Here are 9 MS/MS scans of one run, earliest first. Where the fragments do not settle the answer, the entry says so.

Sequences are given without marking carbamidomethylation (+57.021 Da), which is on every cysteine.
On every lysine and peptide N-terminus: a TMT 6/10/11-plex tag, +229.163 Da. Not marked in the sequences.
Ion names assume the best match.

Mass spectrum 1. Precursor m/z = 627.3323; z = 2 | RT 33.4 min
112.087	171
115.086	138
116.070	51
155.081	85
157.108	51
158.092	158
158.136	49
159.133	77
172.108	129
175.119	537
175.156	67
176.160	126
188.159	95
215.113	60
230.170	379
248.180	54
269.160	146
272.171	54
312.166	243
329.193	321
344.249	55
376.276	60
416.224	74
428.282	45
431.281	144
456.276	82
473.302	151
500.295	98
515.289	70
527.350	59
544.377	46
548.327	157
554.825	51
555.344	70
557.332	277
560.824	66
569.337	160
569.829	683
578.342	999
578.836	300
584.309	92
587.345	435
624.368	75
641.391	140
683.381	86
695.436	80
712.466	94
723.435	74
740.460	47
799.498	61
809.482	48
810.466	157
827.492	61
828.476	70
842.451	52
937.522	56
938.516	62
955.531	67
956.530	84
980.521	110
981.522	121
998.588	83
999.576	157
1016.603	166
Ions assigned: 112.087 is immonium R-17, 157.108 is y1-18, 158.092 is y1-17, 175.119 is y1, 215.113 is y2-17, 230.170 is tag ion, 312.166 is y3-17, 329.193 is y3, 416.224 is y4, 456.276 is b2-17, 473.302 is b2, 515.289 is y5, 544.377 is a3, 555.344 is b3-17, 578.342 is prec-98(2+), 584.309 is y6-98, 641.391 is b4-98, 683.381 is y7-98, 740.460 is b5-98, 827.492 is b6-98
First choice: SRVS(ph)VSPGR
Assignment confidence: near certain

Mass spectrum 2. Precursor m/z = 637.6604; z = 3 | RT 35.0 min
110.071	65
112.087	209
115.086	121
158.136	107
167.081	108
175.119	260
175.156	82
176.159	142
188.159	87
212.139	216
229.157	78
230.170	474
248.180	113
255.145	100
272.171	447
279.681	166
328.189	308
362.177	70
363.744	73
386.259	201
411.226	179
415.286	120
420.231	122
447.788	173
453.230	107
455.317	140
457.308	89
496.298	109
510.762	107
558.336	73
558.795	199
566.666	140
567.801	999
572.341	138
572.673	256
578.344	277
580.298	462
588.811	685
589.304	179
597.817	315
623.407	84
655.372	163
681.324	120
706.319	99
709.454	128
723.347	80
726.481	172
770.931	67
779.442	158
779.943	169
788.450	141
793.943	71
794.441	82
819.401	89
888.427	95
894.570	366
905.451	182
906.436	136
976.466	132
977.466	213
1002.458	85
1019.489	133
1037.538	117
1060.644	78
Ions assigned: 112.087 is immonium R-17, 175.119 is y1, 229.157 is b2(2+), 230.170 is tag ion, 328.189 is b4-98(2+), 457.308 is b2, 655.372 is b4-98, 819.401 is b12(2+)
First choice: ARES(ph)ENTIAAREVR
Assignment confidence: very likely
Other possibilities: ARESENT(ph)IAAREVR, long shot

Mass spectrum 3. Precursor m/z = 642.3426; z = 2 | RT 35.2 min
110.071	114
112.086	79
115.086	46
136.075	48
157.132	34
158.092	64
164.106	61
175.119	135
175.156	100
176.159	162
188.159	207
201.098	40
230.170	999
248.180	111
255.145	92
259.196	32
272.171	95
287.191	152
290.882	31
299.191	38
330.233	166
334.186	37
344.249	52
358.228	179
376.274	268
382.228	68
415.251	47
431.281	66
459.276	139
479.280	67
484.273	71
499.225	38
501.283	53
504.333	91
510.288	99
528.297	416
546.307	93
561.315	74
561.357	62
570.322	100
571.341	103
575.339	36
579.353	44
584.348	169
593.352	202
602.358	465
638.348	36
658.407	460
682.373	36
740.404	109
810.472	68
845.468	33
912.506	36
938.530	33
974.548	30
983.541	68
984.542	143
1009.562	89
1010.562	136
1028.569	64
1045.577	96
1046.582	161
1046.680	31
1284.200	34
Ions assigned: 230.170 is tag ion, 259.196 is a1, 287.191 is b1, 330.233 is a2, 358.228 is b2, 376.274 is y1, 431.281 is a3, 459.276 is b3, 504.333 is y2, 528.297 is b4-98, 561.357 is y3, 593.352 is prec-98(2+), 658.407 is y4, 682.373 is b6-98
First choice: GATS(ph)PGQK
Assignment confidence: near certain

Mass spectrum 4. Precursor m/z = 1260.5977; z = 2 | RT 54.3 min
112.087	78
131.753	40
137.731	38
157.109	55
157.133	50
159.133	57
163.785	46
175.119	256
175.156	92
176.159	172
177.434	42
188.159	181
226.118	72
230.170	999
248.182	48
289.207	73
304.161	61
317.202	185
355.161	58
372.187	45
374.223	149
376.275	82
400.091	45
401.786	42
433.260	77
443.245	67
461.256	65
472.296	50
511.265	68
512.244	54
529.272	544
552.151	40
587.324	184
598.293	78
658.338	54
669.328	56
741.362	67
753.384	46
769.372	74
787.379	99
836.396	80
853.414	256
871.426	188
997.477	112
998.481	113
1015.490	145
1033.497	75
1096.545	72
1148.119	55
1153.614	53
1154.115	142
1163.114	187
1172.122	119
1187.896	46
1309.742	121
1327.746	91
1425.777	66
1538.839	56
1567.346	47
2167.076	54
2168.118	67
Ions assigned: 112.087 is immonium R-17, 157.109 is y1-18, 175.119 is y1, 230.170 is tag ion, 289.207 is a1, 304.161 is y2, 317.202 is b1, 355.161 is int. PQE, 374.223 is b2, 433.260 is a3, 443.245 is b3-18, 461.256 is b3, 511.265 is y4-18, 512.244 is y4-17, 529.272 is y4, 598.293 is y5-98, 658.338 is b5-98, 669.328 is y6-98, 787.379 is b6-98, 853.414 is y8-98, 1015.490 is b8-98, 1309.742 is y10-98
First choice: SGSS(ph)QELDVKPSAS(ph)PQER
Assignment confidence: very likely
Other possibilities: SGS(ph)SQELDVKPSAS(ph)PQER, long shot

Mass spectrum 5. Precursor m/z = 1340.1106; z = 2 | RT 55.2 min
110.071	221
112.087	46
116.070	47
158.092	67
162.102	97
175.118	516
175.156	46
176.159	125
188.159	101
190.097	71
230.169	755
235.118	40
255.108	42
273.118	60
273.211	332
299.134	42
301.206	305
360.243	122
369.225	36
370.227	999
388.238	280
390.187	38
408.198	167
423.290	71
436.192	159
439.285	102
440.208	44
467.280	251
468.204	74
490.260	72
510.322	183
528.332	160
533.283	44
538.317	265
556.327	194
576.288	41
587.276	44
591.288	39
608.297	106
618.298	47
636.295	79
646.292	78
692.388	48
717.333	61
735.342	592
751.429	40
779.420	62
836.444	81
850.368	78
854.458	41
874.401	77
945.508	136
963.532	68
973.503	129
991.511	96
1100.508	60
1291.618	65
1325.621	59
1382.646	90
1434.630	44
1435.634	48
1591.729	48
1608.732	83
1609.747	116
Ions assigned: 110.071 is immonium H, 112.087 is immonium R-17, 158.092 is y1-17, 175.118 is y1, 230.169 is tag ion, 235.118 is int. HP, 273.118 is y2-17, 273.211 is a1, 299.134 is int. PGSG, 301.206 is b1, 370.227 is b2-98, 436.192 is int. PGSGH, 440.208 is a2, 467.280 is b3-98, 468.204 is b2, 490.260 is y4, 538.317 is b4-98, 587.276 is y5-17, 591.288 is int. PGAHLD, 608.297 is a4, 636.295 is b4, 692.388 is b6-98, 717.333 is y6-18, 735.342 is y6, 779.420 is b7-98, 836.444 is b8-98, 850.368 is y7, 973.503 is b9-98, 1100.508 is y9, 1325.621 is y12, 1382.646 is y13, 1608.732 is y15, 1609.747 is y15 isotope
First choice: AS(ph)PAPGSGHPEGPGAHLDMNSLDR
Assignment confidence: near certain

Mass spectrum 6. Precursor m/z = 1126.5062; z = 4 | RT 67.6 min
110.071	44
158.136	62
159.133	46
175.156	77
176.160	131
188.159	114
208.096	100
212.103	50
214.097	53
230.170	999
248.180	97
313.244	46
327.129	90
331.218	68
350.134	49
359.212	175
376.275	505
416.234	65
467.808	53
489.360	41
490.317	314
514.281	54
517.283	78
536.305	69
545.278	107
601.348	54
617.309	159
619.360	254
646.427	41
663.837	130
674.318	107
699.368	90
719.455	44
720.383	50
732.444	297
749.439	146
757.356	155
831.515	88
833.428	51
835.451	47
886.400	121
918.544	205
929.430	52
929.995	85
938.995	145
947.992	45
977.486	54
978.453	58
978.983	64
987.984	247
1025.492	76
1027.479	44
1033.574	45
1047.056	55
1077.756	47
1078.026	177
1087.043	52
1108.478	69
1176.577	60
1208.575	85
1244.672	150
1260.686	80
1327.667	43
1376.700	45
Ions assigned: 230.170 is tag ion, 327.129 is int. PND, 331.218 is a1, 359.212 is b1, 376.275 is y1, 416.234 is b2, 490.317 is y2, 545.278 is b3, 601.348 is y3-18, 619.360 is y3, 674.318 is b4, 732.444 is y4, 757.356 is b5-98, 831.515 is y5, 886.400 is b6-98, 918.544 is y6, 1033.574 is y7, 1244.672 is y9
First choice: EGEET(ph)EGS(ph)EEDDKENDKTEEMPNDSVLENK
Assignment confidence: toss-up
Other possibilities: EGEET(ph)EGSEEDDKENDKT(ph)EEMPNDSVLENK, long shot; EGEETEGS(ph)EEDDKENDKT(ph)EEMPNDSVLENK, long shot

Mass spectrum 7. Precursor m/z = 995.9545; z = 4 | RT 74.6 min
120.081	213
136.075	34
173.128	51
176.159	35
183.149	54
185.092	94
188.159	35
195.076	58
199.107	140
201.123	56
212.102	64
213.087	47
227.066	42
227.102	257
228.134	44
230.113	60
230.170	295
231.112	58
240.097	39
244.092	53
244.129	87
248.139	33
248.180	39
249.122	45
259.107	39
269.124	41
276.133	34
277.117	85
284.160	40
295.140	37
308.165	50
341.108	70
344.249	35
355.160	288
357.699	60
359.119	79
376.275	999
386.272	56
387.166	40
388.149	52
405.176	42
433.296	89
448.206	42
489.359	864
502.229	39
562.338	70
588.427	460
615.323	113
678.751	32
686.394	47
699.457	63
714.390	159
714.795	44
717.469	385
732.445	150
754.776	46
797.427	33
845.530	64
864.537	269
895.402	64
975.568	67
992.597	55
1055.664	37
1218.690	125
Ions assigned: 120.081 is immonium F, 173.128 is int. TV-28, 185.092 is int. DP-28, 199.107 is int. PE-28, 201.123 is int. TV, 212.102 is int. TQ-18, 213.087 is int. DP, 227.102 is int. PE, 228.134 is int. VQ, 230.113 is int. TQ, 230.170 is tag ion, 244.092 is int. QD, 248.139 is int. QF-28, 249.122 is int. FE-28, 259.107 is int. FE-18, 276.133 is int. QF, 277.117 is int. FE, 308.165 is b3-98(2+), 355.160 is int. PEQ, 357.699 is b4-98(2+), 359.119 is int. QDD, 376.275 is y1, 386.272 is b1, 387.166 is int. EQF-18, 405.176 is int. EQF, 448.206 is b5-98(2+), 489.359 is y2, 502.229 is int. PEQF, 588.427 is y3, 615.323 is b3-98, 678.751 is b8(2+), 699.457 is y4-18, 714.390 is b4-98, 717.469 is y4, 864.537 is y5, 895.402 is b5-98, 975.568 is y6-17, 992.597 is y6, 1218.690 is y8
First choice: RCS(ph)VT(ph)SM(ox)ESTVSSGTQTTVQDDPEQFEVIK
Assignment confidence: likely

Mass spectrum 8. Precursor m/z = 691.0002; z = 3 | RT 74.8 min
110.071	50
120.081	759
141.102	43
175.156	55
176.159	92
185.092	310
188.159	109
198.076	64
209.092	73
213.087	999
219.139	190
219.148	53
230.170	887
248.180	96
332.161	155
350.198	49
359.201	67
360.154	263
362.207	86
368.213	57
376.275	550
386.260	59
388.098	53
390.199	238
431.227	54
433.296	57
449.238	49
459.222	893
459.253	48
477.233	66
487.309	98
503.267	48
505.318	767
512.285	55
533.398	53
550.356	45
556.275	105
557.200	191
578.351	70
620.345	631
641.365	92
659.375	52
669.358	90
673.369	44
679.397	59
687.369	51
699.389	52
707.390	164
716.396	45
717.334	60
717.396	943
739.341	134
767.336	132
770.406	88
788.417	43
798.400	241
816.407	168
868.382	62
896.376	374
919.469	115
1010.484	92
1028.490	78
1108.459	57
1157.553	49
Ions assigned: 120.081 is immonium F, 185.092 is int. PD-28, 213.087 is int. PD, 230.170 is tag ion, 350.198 is y4-18(2+), 359.201 is y4(2+), 360.154 is int. PDF, 362.207 is a1, 376.275 is y1, 390.199 is b1, 459.222 is b2-98, 487.309 is y2-18, 505.318 is y2, 556.275 is b3-98, 557.200 is b2, 620.345 is y3, 669.358 is b4-98, 699.389 is y4-18, 717.396 is y4, 739.341 is a4, 767.336 is b4, 798.400 is b5-98, 868.382 is a5, 896.376 is b5, 1010.484 is b7-98, 1108.459 is b7, 1157.553 is b8-98
First choice: CS(ph)PLEPDFVPDEK
Assignment confidence: near certain

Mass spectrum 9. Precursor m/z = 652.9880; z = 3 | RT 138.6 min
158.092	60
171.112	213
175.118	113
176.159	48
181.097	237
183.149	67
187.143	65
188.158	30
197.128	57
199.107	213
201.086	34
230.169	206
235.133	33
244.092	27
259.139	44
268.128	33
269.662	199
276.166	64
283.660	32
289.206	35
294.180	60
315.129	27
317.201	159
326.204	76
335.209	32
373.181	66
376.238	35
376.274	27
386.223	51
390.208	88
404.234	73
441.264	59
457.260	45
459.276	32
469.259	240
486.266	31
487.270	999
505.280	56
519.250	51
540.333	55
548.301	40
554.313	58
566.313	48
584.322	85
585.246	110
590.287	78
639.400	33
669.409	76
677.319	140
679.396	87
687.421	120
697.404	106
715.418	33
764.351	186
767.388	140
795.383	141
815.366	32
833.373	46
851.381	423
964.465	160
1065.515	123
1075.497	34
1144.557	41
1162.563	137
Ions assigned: 158.092 is y1-17, 171.112 is int. PT-28, 175.118 is y1, 181.097 is int. PT-18, 199.107 is int. PT, 201.086 is int. AE, 230.169 is tag ion, 244.092 is int. EN, 259.139 is y2-17, 276.166 is y2, 289.206 is a1, 315.129 is int. AEN, 317.201 is b1, 373.181 is y3-17, 376.238 is a2, 386.223 is b2-18, 390.208 is y3, 404.234 is b2, 487.270 is b3-98, 519.250 is y4, 584.322 is b4-98, 585.246 is b3, 590.287 is y5, 677.319 is y6, 697.404 is b5-98, 764.351 is y7, 767.388 is a5, 795.383 is b5, 833.373 is y8-18, 851.381 is y8, 964.465 is y9, 1065.515 is y10, 1144.557 is y11-18, 1162.563 is y11
First choice: SST(ph)PLPTISSSAENTR
Assignment confidence: very likely

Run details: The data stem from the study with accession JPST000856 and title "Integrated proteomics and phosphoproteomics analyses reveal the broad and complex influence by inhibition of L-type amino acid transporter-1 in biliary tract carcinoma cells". The sample material stems from Homo sapiens. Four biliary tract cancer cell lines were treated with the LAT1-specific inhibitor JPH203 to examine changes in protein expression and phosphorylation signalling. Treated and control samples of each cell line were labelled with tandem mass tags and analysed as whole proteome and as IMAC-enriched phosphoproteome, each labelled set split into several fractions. Experimental condition: strain: KKU-100; material: biliary tract cancer cells; extract: IMAC phosphopeptide enrichment. Digestion was done with trypsin. The instrument used was Q Exactive.